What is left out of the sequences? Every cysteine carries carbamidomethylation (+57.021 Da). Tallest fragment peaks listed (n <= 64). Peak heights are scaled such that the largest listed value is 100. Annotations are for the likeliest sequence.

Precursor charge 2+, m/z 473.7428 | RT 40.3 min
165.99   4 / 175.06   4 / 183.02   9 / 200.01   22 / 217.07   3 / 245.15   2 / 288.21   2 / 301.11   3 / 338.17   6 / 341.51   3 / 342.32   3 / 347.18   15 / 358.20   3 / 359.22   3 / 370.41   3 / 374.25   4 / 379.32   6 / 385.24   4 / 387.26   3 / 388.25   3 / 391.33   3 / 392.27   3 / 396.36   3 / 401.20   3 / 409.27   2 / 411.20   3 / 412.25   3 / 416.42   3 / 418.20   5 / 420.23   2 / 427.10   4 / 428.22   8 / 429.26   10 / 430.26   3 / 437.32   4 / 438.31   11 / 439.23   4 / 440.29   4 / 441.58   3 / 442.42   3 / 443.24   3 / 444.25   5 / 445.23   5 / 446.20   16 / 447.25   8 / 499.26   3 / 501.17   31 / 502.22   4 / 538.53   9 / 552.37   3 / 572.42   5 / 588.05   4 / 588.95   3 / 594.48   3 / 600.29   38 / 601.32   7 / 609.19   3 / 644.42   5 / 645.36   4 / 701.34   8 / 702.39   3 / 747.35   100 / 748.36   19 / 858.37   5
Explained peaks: y1 +R 175.06 | y2 +Y 338.17 | y3 +Y 501.17 | y4 +V 600.29 | y5 +F 747.35 | y6^2+ +Q 438.31 | b2 +AQ 200.01 | b3 +F 347.18 | b4 +V 446.20 | b5 +Y 609.19 | y6-NH3 858.37 | b2-NH3 183.02 | b4-H2O 428.22 | b4-NH3 429.26 | a4 418.20 | b4-NH3 M+1 430.26 | y3 M+1 502.22 | y4 M+1 601.32 | y5 M+1 748.36
Best match: AQFVYYR
Probability: 99%
Next best: none in contention
Modified residues: none
Precursor mass error: +0.2 ppm
Matched intensity: 66%
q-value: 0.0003
Protein match: Transmembrane protein (TCDM_01051, V5BQW5)
Position in protein: 83-89
Species: Trypanosoma cruzi
Residues whose order the peaks leave open: none

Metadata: The specimen is from Trypanosoma cruzi Dm28c. Enzyme used for proteolysis: trypsin. The mass spectrometer used for acquisition was LTQ Orbitrap XL ETD. Fragment masses are of low resolution, good to about 0.5 m/z.